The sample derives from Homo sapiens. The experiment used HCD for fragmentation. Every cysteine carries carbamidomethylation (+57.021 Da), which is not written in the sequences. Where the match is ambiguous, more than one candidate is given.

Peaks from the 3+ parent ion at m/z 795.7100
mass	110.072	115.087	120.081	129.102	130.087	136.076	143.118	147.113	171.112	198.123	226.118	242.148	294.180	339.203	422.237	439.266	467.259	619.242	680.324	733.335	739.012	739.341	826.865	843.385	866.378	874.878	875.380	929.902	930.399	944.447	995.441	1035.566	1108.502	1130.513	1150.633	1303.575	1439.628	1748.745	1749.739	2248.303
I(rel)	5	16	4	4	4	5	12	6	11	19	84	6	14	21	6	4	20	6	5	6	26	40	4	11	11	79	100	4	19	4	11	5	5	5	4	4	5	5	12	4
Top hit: VAPQLQPPDHGDWTYEEQFK
Confidence in the match: 0.99
Modified residues: none | Backbone bonds with an ion: 11 of 19 | Protein match: AT-rich interactive domain-containing protein 3A (ARID3A, Q99856) | Residues: 211-230 | Organism: Homo sapiens | Measured neutral mass: 2384.108 Da
Peaks accounted for: 875.380 y14²⁺ M+1 | 874.878 y14²⁺ | 339.203 PQL internal | 467.259 PQLQ internal | 930.399 y15-NH3²⁺ | 294.180 y2 | 143.118 a2 | 866.378 y14-NH3²⁺ | 171.112 b2 | 843.385 y6 | 995.441 y16²⁺ | 619.242 PPDHGD internal | 147.113 y1 | 422.237 y3 | 1439.628 y11 | 680.324 y5 | 1748.745 y14 | 1130.513 y8 | 110.072 imm(H) | 136.076 imm(Y) | 129.102 y1-H2O | 929.902 y15-H2O²⁺ | 120.081 imm(F) | 944.447 y7 | 130.087 y1-NH3